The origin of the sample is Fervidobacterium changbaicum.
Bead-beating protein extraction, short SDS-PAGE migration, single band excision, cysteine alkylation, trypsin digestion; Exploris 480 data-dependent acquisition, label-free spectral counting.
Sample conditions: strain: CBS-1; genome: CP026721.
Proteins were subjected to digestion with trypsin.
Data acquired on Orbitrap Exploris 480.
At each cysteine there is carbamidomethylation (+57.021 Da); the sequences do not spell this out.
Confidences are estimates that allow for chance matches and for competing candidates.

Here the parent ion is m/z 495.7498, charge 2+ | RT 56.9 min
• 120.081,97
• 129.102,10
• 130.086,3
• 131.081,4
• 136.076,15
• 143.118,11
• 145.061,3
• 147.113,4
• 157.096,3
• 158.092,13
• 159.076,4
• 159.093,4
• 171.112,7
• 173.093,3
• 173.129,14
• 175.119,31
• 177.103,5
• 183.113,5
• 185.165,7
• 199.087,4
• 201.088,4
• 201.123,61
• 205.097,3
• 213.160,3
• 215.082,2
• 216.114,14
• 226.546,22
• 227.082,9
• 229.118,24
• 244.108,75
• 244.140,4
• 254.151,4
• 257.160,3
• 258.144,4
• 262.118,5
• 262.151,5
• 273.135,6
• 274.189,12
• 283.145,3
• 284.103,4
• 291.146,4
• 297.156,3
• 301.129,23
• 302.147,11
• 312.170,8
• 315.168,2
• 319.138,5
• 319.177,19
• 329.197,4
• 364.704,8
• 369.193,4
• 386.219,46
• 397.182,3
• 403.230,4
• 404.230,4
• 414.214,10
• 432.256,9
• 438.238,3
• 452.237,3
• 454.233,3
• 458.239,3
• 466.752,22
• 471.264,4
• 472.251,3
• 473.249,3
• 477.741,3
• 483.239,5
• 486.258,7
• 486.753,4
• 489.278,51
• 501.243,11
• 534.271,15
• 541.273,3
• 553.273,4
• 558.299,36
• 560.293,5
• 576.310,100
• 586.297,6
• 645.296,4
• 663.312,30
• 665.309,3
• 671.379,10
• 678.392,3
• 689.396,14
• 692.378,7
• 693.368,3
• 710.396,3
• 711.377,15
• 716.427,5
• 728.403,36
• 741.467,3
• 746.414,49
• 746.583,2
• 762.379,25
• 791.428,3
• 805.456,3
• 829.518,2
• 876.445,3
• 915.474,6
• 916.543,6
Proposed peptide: DLVEMEVR
ID confidence: 99%
Close rivals: nothing close
PTMs: none; Formula: C41H71N11O15S; Mass error: -0.1 ppm; Share of listed intensity explained: 18%; Bonds covered: 7 of 7; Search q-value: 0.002; Termini: one end was not made by the enzyme
Fragment annotation: y1-NH3 (158.092); y1 (175.119); a2 (201.123); b2 (229.118); y2-NH3 (257.160); y2 (274.189); y3 (403.230); y7 2+ (438.238); y4 (534.271); y5 (663.312); y6 (762.379)